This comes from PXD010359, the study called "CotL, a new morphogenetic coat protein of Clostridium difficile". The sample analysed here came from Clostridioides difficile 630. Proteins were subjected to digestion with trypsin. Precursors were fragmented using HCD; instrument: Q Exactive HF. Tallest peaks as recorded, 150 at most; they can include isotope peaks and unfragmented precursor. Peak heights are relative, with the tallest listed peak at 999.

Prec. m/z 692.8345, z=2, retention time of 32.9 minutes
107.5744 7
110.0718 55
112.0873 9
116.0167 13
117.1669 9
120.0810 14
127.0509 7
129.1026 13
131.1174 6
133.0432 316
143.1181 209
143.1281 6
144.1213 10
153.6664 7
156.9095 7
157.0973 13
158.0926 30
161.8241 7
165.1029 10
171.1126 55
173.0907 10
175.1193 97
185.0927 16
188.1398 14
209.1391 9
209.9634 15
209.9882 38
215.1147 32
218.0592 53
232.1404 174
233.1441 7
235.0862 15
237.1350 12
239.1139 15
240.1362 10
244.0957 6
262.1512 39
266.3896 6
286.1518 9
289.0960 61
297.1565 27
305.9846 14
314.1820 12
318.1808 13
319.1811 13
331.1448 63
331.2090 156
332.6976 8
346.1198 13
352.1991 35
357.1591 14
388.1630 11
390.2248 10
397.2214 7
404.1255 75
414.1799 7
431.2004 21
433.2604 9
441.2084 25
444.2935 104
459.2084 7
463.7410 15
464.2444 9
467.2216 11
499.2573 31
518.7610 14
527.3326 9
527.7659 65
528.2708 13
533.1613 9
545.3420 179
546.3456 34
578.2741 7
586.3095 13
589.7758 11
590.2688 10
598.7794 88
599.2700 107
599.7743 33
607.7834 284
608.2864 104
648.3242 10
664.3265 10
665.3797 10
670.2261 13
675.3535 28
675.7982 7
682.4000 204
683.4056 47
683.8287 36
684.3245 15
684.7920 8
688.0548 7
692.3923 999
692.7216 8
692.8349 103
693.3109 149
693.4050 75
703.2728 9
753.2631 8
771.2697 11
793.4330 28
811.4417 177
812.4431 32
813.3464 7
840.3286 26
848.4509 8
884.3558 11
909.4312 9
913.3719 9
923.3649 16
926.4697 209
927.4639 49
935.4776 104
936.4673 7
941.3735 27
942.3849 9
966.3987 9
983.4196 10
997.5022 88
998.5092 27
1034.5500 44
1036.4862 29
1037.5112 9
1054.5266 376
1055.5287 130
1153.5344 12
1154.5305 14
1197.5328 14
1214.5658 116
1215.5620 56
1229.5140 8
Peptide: GLC(+57.02)GADEHTIVGR (very strong, 99%)
Modified residues: carbamidomethylation on C3
Elemental formula: C56H93N19O20S
Bond coverage: 12 of 12
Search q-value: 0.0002
Annotated peaks: 1054.5266: y10+; 133.0432: imm C(cam); 607.7834: y11++; 143.1181: a2+; 926.4697: y8+; 682.4000: y6+; 545.3420: y5+; 811.4417: y7+; 232.1404: y2+; 331.2090: y3+; 1055.5287: y10+ isotope; 1214.5658: y11+; 599.2700: y11-NH3++; 608.2864: y11++ isotope; 444.2935: y4+; 692.8349: precursor++; 175.1193: y1+; 997.5022: y9+; 598.7794: y11-H2O++; 404.1255: int C(+57.02)GAD; 527.7659: y10++; 331.1448: b3+; 289.0960: int C(+57.02)GA; 1215.5620: y11+ isotope; 110.0718: imm H; 171.1126: b2+; 218.0592: int C(+57.02)G; 683.4056: y6+ isotope; 683.8287: precursor-H2O++; 352.1991: int HTI; 546.3456: y5+ isotope; 599.7743: y11-NH3++ isotope; 812.4431: y7+ isotope; 215.1147: y2-NH3+; 499.2573: y9++; 158.0926: y1-NH3+; 793.4330: y7-H2O+; 941.3735: b9+; 998.5092: y9+ isotope; 840.3286: b8+; 923.3649: b9-H2O+; 684.3245: precursor-H2O++ isotope; 239.1139: int HT; 463.7410: y8++; 1154.5305: b11+ isotope; 1197.5328: y11-NH3+; 518.7610: y10-H2O++; 528.2708: y10++ isotope; 157.0973: int VG; 129.1026: int VG-CO; 1153.5344: b11+; 314.1820: y3-NH3+; 388.1630: b4+; 665.3797: y6-NH3+; 144.1213: a2+ isotope; 664.3265: y12++; 703.2728: b7+; 527.3326: y5-H2O+; 942.3849: b9+ isotope; 112.0873: imm R-NH3; 1037.5112: y10-NH3+; 464.2444: y8++ isotope; 332.6976: y6-H2O++; 397.2214: y7-H2O++; 233.1441: y2+ isotope; 459.2084: b5+